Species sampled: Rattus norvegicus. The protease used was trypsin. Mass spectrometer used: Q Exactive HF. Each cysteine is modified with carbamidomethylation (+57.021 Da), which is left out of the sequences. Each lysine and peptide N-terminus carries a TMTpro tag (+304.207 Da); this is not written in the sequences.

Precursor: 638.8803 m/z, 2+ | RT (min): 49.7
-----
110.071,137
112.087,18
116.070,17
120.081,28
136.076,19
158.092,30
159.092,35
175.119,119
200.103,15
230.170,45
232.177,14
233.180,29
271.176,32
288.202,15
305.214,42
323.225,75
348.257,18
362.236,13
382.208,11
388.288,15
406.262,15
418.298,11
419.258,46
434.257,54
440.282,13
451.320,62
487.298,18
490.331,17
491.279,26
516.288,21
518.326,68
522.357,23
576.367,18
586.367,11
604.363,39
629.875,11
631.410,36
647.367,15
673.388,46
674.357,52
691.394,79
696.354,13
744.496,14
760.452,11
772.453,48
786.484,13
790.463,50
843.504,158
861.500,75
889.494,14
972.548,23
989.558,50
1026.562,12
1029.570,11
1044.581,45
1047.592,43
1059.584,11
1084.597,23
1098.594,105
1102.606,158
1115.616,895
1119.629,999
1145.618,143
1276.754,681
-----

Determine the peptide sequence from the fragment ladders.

For precursor m/z 638.8803 and charge 2+: neutral mass 1275.746 Da.

The y ladder begins at 19.018 (water plus a proton) and is read from the C-terminus:
y1 175.119: +156.101 = R
y2 288.202: +113.083 = L/I
y4 487.298: +199.096 = possibly A + Q
y5 586.367: +99.069 = V
y7 786.484: +200.117 = possibly L/I + S, or T + V
y8 843.504: +57.020 = G
MH+ - last y ion: 433.25 = E with the terminal +304.21

b ladder, starting at 1.007 for a proton, read from the N-terminus:
b1 434.257: +433.250 = E with the terminal +304.21
b2 491.279: +57.022 = G
b3 604.363: +113.084 = L/I
b4 691.394: +87.031 = S
b5 790.463: +99.069 = V
b6 861.500: +71.037 = A
b7 989.558: +128.058 = Q
Difference between MH+ less water and the last b ion: 269.18 = possibly L/I + R

EGISVAQIR, calculated mass 1275.747 Da, is the peptide that was matched. The mass differences alone cannot distinguish L from I.

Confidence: very strong, 99%
Labelled peaks: 1276.75 is precursor | 843.50 is y8 | 175.12 is y1 | 691.39 is b4 | 861.50 is b6 | 434.26 is b1 | 989.56 is b7 | 790.46 is b5 | 772.45 is b5-H2O | 305.21 is whole tag | 604.36 is b3 | 271.18 is y2-NH3 | 158.09 is y1-NH3 | 491.28 is b2 | 487.30 is y4 | 112.09 is imm(R-NH3) | 576.37 is a3 | 406.26 is a1 | 288.20 is y2 | 786.48 is y7 | 629.88 is precursor-H2O++ | 586.37 is y5